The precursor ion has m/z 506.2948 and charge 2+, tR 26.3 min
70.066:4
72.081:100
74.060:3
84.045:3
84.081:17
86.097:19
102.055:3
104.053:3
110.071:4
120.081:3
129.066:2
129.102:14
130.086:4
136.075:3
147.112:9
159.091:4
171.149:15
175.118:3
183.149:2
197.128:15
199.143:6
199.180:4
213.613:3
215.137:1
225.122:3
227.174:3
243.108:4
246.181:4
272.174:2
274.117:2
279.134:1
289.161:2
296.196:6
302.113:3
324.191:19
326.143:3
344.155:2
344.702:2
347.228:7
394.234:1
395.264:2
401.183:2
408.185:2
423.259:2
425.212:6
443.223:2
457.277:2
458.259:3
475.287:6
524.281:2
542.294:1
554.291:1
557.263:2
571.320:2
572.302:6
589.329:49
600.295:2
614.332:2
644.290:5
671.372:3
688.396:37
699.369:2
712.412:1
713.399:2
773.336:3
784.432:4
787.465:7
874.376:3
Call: [Gln->pyro-Glu]-QIVVNQTVK
Confidence in the match: confident, 99%
Precursor error: -1.0 ppm; Matched intensity: 81%; Cleavages seen: 7 of 8; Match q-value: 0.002; Residues the ladder does not order: Q1-I2
Assigned peaks:
immonium V: 72.081
immonium T: 74.060
a1: 84.045
immonium K-NH3: 84.081
immonium L/I: 86.097
y1-H2O: 129.102
y1-NH3: 130.086
y1: 147.112
internal-VV-CO: 171.149
a2: 197.128
internal-VV: 199.143
b2: 225.122
internal-NQ: 243.108
y2: 246.181
a3: 296.196
b3: 324.191
internal-NQT-H2O: 326.143
internal-NQT: 344.155
y6²⁺: 344.702
y3: 347.228
y7²⁺: 394.234
a4: 395.264
b4: 423.259
internal-VNQT: 443.223
y4-H2O: 457.277
y4-NH3: 458.259
y4: 475.287
y5-H2O: 571.320
y5-NH3: 572.302
y5: 589.329
y6-NH3: 671.372
y6: 688.396
y7: 787.465
Probably co-isolated: KVDWLTESMHNR, 3+, precursor 505.92. Ions: y1 175.118, y2 289.161, y4 557.263, y5 644.290, y6 773.336, y7 874.376

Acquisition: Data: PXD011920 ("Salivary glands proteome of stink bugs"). Recorded for this sample: material: salivary glands (mature females); extract: soluble protein, trypsin digest. The digest was prepared with trypsin. Spectrometer: Q Exactive Plus.